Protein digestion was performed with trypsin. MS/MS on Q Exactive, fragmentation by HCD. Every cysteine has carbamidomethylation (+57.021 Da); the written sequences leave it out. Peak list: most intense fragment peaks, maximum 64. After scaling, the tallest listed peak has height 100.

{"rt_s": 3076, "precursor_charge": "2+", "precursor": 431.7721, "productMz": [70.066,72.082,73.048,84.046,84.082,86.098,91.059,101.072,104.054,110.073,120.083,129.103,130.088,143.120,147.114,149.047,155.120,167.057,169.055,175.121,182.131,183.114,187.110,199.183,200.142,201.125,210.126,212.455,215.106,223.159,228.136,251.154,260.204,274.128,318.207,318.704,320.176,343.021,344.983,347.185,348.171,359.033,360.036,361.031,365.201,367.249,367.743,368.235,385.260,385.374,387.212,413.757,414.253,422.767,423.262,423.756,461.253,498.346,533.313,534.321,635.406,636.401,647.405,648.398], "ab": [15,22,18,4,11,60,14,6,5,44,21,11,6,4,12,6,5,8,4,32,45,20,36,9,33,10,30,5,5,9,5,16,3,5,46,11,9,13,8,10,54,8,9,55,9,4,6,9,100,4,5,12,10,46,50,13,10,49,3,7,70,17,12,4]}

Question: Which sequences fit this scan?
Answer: QVHLPLR (0.98)

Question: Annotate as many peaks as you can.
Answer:
m/z 175.121: y1 +R
m/z 385.260: y3 +PL
m/z 498.346: y4 +L
m/z 635.406: y5 +H
m/z 318.207: y5^2+
m/z 367.743: y6^2+ +V
m/z 228.136: b2 +QV
m/z 365.201: b3 +H
m/z 367.249: y3-H2O
m/z 368.235: y3-NH3
m/z 210.126: b2-H2O
m/z 347.185: b3-H2O
m/z 348.171: b3-NH3
m/z 461.253: b4-NH3
m/z 101.072: a1
m/z 200.142: a2
m/z 422.767: parent-H2O^2+
m/z 423.262: parent-NH3^2+
m/z 223.159: HL-CO internal
m/z 251.154: HL internal
m/z 70.066: immonium P
m/z 72.082: immonium V
m/z 84.046: immonium Q-NH3
m/z 86.098: immonium L/I
m/z 110.073: immonium H

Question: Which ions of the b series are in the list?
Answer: b2 and b3.